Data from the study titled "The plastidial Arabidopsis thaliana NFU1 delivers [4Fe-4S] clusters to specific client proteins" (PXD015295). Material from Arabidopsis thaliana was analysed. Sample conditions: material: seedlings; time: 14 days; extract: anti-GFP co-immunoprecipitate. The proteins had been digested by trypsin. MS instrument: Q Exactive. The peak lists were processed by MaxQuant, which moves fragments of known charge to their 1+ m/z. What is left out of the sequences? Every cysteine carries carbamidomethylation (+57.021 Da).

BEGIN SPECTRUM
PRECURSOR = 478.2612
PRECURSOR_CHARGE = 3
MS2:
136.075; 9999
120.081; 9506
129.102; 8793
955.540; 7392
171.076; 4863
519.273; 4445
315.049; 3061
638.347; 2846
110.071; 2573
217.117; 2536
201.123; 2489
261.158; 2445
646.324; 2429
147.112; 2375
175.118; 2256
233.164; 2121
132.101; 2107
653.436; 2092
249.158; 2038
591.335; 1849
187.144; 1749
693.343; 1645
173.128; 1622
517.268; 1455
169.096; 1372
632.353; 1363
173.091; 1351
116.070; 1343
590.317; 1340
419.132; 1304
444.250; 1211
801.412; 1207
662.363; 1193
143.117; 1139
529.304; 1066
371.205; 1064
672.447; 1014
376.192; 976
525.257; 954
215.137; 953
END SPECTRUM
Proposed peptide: KPDPSIYITAAEK (fairly high)
Modifications: none
Share of listed intensity explained: 31%
Bond coverage: 5 of 12
Neutral mass: 1431.762 Da
Order not shown by the fragments: K1-S5, T9-E12
Labelled peaks:
m/z 129.102: y1-H2O
m/z 136.075: immonium Y
m/z 147.112: y1
m/z 519.273: y5
m/z 525.257: b5
m/z 632.353: y6
m/z 638.347: b6
m/z 801.412: b7